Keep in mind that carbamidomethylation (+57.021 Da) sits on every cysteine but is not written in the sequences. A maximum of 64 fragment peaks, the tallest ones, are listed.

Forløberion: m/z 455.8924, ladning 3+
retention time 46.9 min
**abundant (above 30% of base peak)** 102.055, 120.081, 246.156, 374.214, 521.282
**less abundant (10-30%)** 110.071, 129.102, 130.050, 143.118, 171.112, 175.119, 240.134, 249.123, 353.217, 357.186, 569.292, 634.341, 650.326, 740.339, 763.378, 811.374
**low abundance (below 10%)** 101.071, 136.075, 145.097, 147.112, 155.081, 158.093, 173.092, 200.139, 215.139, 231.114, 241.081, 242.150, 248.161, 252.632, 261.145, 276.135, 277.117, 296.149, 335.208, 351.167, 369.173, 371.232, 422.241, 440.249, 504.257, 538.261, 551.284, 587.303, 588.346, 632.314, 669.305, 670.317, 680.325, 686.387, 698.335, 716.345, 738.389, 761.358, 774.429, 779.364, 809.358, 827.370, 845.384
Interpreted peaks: 175.119 (y1 +R), 246.156 (y2 +A), 374.214 (y3 +Q), 521.282 (y4 +F), 261.145 (y4++), 650.326 (y5 +E), 779.364 (y6 +E), 371.232 (b3 +EKL), 587.303 (b5 +SE), 716.345 (b6 +E), 845.384 (b7 +E), 158.093 (y1-NH3), 357.186 (y3-NH3), 504.257 (y4-NH3), 252.632 (y4-NH3++), 632.314 (y5-H2O), 761.358 (y6-H2O), 240.134 (b2-H2O), 353.217 (b3-H2O), 440.249 (b4-H2O), 569.292 (b5-H2O), 698.335 (b6-H2O), 827.370 (b7-H2O), 102.055 (a1), 249.123 (internal EF-CO), 276.135 (internal FQ), 277.117 (internal EF), 101.071 (immonium Q), 120.081 (immonium F)
Peptide candidates:
* EKLSEEEFQAR, confident
Molecular formula: C58H92N16O22
Monoisotopic mass: 1364.6572 Da
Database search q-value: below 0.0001
Likely also present: VAAMEYAR, 2+, precursor 455.73. Ions: 171.112 (b2), 242.150 (b3), 538.261 (y4), 669.305 (y5), 740.339 (y6), 811.374 (y7)

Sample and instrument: A ground-truth metaproteomics dataset built to benchmark statistical methods for differential protein abundance. Six microbes were grown in biological quadruplicate under one or two conditions (temperature, light, medium, or closely related strains) and their peptides were mixed at defined ratios into three background matrices (mouse feces, sterile corn root, gnotobiotic mouse feces), giving 13 mixes of different complexity in quadruplicate; pure cultures were also measured. Protease for the digest: trypsin. The mass spectrometer used was Orbitrap Exploris 480, with HCD as the fragmentation method.